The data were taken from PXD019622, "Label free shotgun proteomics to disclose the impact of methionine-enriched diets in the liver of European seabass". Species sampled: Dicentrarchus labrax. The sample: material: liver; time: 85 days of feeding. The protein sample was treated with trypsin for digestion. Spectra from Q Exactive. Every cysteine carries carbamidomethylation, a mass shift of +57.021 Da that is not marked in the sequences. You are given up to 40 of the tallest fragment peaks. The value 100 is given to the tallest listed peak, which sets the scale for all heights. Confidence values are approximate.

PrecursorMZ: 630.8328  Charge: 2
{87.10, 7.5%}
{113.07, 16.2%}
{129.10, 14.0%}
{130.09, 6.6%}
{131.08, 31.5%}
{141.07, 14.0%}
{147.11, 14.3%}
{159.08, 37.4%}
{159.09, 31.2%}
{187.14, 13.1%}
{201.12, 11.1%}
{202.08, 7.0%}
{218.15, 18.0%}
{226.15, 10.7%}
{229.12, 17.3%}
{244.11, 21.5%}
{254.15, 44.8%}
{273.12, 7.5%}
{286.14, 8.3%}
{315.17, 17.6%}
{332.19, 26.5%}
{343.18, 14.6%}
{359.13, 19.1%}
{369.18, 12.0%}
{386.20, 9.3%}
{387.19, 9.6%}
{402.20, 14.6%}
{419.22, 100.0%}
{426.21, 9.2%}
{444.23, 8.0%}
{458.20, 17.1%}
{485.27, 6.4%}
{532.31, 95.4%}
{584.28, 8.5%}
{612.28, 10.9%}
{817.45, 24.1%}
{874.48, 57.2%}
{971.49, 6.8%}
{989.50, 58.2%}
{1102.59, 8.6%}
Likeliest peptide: GTLDGWVISNAK, 0.99
PTMs: none | Explained intensity: 91% | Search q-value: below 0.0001 | Taxon: Dicentrarchus labrax | Residues the ladder does not order: G1-T2, W6-V7
Assignments:
mz,ion
147.11,y1+
218.15,y2+
332.19,y3+
419.22,y4+
532.31,y5+
817.45,y7+
874.48,y8+
989.50,y9+
1102.59,y10+
159.08,b2+
387.19,b4+
129.10,y1-H2O+
130.09,y1-NH3+
201.12,y2-NH3+
315.17,y3-NH3+
402.20,y4-NH3+
971.49,y9-H2O+
141.07,b2-H2O+
254.15,b3-H2O+
369.18,b4-H2O+
612.28,b6-H2O+
131.08,a2+
202.08,int(SN)
229.12,int(LD)
244.11,int(GW)
273.12,int(SNA)
286.14,int(LDG)
343.18,int(GWV)
359.13,int(DGW)
386.20,int(ISNA)
458.20,int(DGWV)
159.09,imm W